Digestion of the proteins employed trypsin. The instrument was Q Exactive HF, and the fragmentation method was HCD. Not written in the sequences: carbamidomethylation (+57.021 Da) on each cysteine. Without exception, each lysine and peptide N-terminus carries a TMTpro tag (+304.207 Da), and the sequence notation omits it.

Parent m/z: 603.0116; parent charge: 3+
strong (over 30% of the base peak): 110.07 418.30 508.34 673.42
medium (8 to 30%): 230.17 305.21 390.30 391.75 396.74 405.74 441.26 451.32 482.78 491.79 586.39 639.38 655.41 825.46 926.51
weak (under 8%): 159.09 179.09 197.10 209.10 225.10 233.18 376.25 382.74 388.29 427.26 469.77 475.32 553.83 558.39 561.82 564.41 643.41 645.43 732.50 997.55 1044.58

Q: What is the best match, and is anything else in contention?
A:
* LPASHATWMGK	99%

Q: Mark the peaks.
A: 110.07 immonium H, 159.09 immonium W, 197.10 int SH-CO, 209.10 int HA, 225.10 int SH, 305.21 whole tag, 390.30 a1, 396.74 b5-H2O(2+), 405.74 b5(2+), 418.30 b1, 441.26 b6(2+), 451.32 y1, 482.78 b7-H2O(2+), 491.79 b7(2+), 508.34 y2, 558.39 a3, 586.39 b3, 639.38 y3, 645.43 a4, 655.41 b4-H2O, 673.42 b4, 825.46 y4, 926.51 y5, 997.55 y6

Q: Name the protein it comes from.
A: Xaa-Pro dipeptidase (PEPD, P12955), residues 100 to 110.